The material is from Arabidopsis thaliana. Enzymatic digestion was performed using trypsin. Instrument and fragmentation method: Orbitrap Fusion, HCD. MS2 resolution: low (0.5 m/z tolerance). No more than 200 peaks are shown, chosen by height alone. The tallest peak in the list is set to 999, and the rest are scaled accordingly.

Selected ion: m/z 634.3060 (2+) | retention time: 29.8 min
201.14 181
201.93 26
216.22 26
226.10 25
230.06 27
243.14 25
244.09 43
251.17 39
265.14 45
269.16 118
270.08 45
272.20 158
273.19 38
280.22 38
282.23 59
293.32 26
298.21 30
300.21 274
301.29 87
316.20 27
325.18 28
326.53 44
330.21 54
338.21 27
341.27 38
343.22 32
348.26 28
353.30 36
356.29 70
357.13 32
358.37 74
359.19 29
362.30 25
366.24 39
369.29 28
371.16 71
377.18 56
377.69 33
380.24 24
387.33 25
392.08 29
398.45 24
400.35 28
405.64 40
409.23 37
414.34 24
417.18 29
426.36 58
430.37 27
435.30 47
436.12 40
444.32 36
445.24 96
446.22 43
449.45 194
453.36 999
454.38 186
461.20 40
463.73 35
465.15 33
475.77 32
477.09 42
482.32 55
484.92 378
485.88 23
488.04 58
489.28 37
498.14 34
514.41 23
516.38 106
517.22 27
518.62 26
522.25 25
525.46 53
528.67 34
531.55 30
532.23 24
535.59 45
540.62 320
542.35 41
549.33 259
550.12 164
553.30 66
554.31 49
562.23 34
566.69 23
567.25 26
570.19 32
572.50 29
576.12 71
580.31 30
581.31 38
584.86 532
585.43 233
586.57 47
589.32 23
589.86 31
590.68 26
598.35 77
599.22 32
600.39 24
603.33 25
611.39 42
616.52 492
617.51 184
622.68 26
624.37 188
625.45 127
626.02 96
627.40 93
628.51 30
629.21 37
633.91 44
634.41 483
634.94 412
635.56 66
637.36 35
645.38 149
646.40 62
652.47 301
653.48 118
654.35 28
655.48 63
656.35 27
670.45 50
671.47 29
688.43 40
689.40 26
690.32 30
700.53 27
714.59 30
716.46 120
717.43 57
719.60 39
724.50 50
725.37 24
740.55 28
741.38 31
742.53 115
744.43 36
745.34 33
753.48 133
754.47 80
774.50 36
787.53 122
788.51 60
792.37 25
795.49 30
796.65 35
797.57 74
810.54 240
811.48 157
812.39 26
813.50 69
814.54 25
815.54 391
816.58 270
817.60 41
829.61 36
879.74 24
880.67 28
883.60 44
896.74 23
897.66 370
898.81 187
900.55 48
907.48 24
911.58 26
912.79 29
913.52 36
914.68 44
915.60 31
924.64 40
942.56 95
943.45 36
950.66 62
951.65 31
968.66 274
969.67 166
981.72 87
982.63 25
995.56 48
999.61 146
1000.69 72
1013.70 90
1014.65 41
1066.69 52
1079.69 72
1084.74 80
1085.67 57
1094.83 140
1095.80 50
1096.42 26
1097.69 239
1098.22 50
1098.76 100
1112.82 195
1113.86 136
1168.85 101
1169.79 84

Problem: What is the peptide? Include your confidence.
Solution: VAEASGHYPSLH (very high, 99%)

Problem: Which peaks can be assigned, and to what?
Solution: {"356.29": "y3 +SLH", "453.36": "y4 +P", "616.52": "y5 +Y", "753.48": "y6 +H", "810.54": "y7 +G", "897.66": "y8 +S", "449.45": "y8++", "968.66": "y9 +A", "484.92": "y9++", "1097.69": "y10 +E", "549.33": "y10++", "584.86": "y11++ +A", "300.21": "b3 +VAE", "652.47": "b7", "815.54": "b8 +Y", "999.61": "b10 +PS", "1112.82": "b11 +L", "1079.69": "y10-H2O", "540.62": "y10-H2O++", "353.30": "b4-H2O", "797.57": "b8-H2O", "430.37": "a5", "787.53": "a8", "1084.74": "a11", "454.38": "y4 M+1", "617.51": "y5 M+1", "653.48": "b7 M+1", "754.47": "y6 M+1", "811.48": "y7 M+1", "898.81": "y8 M+1", "969.67": "y9 M+1", "1000.69": "b10 M+1", "1113.86": "b11 M+1"}

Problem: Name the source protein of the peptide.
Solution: Probable pterin-4-alpha-carbinolamine dehydratase, chloroplastic (ATP1, Q9LU63), residues 163 to 174 (shared; other genes: 1).

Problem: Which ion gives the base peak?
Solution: Peak m/z 453.36 -> y4: the last 4 residues (PSLH), charge 1+.

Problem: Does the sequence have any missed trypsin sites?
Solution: It has none.